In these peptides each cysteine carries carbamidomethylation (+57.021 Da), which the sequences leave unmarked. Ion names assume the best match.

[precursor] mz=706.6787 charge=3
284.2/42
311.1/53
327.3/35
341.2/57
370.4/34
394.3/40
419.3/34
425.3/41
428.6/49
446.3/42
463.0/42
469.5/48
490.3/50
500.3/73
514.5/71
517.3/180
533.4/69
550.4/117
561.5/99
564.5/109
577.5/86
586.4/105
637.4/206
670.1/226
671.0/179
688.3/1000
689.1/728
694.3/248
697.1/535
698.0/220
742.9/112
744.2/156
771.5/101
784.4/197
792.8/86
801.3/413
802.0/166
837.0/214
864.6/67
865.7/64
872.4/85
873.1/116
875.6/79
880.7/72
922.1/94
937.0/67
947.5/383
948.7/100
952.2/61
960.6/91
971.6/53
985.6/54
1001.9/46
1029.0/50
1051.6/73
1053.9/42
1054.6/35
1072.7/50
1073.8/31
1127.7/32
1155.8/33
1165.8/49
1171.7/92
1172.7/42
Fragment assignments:
y5+	637.4
y6+ +F	784.4
y7+ +Y	947.5
y14++	801.3
y15++ +A	837.0
y16++ +A	872.4
b4+	446.3
b5+ +A	517.3
b10+	985.6
b11+ +S	1072.7
b12+ +V	1171.7
b12++	586.4
b17++	922.1
b5-NH3+	500.3
b11-H2O+	1054.6
b12-H2O++	577.5
y7+ 13C	948.7
b11+ 13C	1073.8
b12+ 13C	1172.7
Candidate: FNIAAPGADQSVYFPYTEK
Chance of being right: 0.99
Mods: none
Mass error: +1.7 ppm
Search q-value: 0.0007
Measured neutral mass: 2117.014 Da

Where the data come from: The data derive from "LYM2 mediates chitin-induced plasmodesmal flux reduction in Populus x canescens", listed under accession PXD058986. Species sampled: Populus tremula x Populus alba. The study asks whether poplar LYM2 paralogs and PcLYM2-2 splice variants are made as proteins and bind chitin. Leaf protein extracts of soil-grown grey poplar were enriched on chitin magnetic beads, and the pull-downs were separated by SDS-PAGE, digested in-gel and analysed by LC-MS/MS; there is no control group. The sample: strain: INRA 717-1B4; material: leaf; extract: chitin bead affinity pull-down, SDS-PAGE gel slice in-gel tryptic digest. The proteins underwent trypsin digestion. Run on LTQ Orbitrap Velos. The fragment scans are low resolution (about ±0.5 m/z).